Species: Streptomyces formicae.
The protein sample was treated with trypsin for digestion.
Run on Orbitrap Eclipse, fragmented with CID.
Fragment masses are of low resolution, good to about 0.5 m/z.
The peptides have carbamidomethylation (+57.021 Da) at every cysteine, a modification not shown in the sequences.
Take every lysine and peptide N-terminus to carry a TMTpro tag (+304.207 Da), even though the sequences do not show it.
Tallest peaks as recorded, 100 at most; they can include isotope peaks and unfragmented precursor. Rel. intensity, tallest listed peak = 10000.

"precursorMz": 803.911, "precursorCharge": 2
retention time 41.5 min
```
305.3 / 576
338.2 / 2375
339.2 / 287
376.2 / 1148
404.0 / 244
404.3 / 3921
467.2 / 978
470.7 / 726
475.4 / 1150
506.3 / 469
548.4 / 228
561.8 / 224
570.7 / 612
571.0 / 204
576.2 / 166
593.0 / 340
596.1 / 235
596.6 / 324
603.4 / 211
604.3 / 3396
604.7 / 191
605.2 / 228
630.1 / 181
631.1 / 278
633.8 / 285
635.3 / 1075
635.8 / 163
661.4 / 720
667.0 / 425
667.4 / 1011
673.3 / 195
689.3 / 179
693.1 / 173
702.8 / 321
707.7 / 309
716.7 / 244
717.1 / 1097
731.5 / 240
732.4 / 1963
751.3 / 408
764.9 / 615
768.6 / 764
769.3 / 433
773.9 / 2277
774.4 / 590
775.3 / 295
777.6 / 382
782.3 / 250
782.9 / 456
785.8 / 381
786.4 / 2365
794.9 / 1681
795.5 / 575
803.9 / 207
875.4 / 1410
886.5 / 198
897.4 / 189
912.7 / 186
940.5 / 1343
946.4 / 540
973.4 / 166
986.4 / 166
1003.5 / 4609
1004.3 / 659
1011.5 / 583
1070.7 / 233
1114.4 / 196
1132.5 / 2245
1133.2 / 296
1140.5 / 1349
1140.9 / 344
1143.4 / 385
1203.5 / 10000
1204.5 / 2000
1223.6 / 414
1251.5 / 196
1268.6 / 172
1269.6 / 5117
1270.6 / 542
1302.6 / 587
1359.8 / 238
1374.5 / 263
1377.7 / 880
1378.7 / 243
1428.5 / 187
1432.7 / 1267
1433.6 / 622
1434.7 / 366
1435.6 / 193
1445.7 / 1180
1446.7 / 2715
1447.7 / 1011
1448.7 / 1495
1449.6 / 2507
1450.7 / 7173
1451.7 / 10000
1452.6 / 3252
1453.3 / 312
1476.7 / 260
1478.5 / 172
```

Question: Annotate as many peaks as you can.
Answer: 338.2: y2 +YR, 467.2: y3 +E, 667.4: y5 +AE, 875.4: y7 +AH, 946.4: y8 +A, 1003.5: y9 +G, 1132.5: y10 +E, 1203.5: y11 +A, 404.3: b1 +V, 475.4: b2 +A, 604.3: b3 +E, 661.4: b4 +G, 732.4: b5 +A, 940.5: b7 +AH, 1011.5: b8 +A, 1140.5: b9 +E, 1269.6: b10 +E, 635.3: b10(2+), 1432.7: b11 +Y, 717.1: b11(2+), 786.4: y6-H2O, 1114.4: y10-H2O, 376.2: a1, 794.9: precursor-H2O(2+), 1004.3: y9+i, 1204.5: y11+i, 1270.6: b10+i, 1433.6: b11+i

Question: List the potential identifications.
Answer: VAEGAAHAEEYR (confidence 99%)

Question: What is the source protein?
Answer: Alanine-rich protein (KY5_1831c, A0A291Q559), residues 43 to 54.